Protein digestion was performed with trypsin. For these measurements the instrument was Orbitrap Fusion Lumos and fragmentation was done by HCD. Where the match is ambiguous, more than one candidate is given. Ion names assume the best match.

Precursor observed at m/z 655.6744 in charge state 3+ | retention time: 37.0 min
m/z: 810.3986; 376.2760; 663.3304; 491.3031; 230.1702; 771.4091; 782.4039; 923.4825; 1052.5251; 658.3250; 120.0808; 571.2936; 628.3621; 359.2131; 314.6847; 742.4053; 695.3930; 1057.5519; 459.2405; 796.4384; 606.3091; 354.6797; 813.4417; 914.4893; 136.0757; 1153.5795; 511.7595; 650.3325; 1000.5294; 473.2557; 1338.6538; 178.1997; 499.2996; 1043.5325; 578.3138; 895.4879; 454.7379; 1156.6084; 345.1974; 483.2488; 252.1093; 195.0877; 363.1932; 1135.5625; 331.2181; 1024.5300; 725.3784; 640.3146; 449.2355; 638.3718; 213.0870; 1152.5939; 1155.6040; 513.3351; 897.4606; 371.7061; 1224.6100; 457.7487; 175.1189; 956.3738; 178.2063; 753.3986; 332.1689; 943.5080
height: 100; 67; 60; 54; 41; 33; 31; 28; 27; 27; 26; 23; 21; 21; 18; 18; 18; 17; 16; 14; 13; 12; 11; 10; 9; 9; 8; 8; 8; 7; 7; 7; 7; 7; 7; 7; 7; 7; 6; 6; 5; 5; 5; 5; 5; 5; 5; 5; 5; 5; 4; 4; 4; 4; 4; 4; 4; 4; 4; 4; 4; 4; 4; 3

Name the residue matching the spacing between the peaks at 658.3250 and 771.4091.
The match is leucine or isoleucine (L/I): gap 113.0841, residue mass 113.0841.

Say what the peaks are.
376.28  y1
491.30  y2
638.37  y3
695.39  y4
796.44  y5
943.51  y6
1000.53  y7
1057.55  y8
359.21  b1
571.29  b3
658.33  b4
771.41  b5
454.74  b6++
483.25  b7++
511.76  b8++
640.31  b4-H2O
753.40  b5-H2O
331.22  a1
252.11  internal HGG
120.08  Imm-F
230.17  intact tag

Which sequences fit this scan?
{"(+229.16)-EPN(+0.98)SLHGGFTGFDK(+229.16)": 0.98}